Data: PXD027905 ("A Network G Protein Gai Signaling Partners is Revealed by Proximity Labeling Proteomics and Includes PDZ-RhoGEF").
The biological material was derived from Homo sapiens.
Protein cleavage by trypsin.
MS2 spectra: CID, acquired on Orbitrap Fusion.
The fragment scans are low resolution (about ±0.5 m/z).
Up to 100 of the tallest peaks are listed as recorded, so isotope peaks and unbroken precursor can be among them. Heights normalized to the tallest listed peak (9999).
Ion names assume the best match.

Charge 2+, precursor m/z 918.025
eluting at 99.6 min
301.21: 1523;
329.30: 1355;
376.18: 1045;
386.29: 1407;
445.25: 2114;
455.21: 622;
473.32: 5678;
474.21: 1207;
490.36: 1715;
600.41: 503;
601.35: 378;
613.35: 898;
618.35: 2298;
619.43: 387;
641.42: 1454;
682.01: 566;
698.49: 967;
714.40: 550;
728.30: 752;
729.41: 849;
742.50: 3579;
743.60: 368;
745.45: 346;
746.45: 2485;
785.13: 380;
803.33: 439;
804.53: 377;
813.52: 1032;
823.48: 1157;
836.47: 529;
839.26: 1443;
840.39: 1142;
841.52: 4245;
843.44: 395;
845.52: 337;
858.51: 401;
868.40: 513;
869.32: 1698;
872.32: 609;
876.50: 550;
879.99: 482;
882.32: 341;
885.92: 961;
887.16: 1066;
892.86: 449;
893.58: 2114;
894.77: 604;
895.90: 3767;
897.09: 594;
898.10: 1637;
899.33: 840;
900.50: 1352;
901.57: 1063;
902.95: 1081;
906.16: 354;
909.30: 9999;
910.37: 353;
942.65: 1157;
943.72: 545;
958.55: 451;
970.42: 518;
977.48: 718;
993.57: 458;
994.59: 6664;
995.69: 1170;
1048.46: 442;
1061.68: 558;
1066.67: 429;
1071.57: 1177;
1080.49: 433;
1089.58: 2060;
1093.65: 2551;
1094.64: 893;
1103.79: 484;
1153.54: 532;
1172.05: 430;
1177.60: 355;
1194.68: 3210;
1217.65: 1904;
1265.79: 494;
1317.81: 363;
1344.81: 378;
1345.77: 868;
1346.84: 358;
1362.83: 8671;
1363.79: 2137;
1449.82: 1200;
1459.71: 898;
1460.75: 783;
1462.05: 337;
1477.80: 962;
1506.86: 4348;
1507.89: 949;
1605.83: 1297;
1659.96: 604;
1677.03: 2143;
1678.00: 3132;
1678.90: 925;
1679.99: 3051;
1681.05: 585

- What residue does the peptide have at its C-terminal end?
  K, lysine.

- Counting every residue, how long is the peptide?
  The peptide has 13 residues.

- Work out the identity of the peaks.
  {"301.21": "a1", "329.30": "b1", "376.18": "y1", "386.29": "b2", "445.25": "a3", "455.21": "b3-18", "473.32": "b3", "474.21": "b3 13C", "490.36": "y2", "600.41": "y3-18", "613.35": "a5", "618.35": "y3", "619.43": "y3 13C", "641.42": "b5", "682.01": "y10^2+", "729.41": "y4-17", "742.50": "b6", "743.60": "b6 13C", "746.45": "y4", "813.52": "a7", "823.48": "b7-18", "841.52": "b7", "876.50": "y5-17", "893.58": "y5", "894.77": "y5 13C", "909.30": "p-18^2+", "942.65": "b8", "943.72": "b8 13C", "977.48": "y6-17", "994.59": "y6", "995.69": "y6 13C", "1061.68": "a9", "1071.57": "b9-18", "1089.58": "b9", "1093.65": "y7", "1094.64": "y7 13C", "1177.60": "y8-17", "1194.68": "y8", "1217.65": "b10", "1265.79": "y9", "1317.81": "a11", "1344.81": "y10-18", "1345.77": "b11", "1346.84": "b11 13C", "1362.83": "y10", "1363.79": "y10 13C", "1449.82": "y11", "1459.71": "b12", "1460.75": "b12 13C", "1506.86": "y12", "1507.89": "y12 13C"}

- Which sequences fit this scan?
  (tmt)-VGSPATVTFQQNK(tmt)
Confidence: 0.99

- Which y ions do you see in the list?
  y1, y2, y3, y4, y5, y6, y7, y8, y9, y10, y11 and y12.

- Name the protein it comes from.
  Nucleosome-remodeling factor subunit BPTF (BPTF, Q12830), residues 2096 to 2108.

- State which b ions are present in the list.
  b1, b2, b3, b5, b6, b7, b8, b9, b10, b11 and b12.

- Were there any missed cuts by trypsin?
  No missed sites.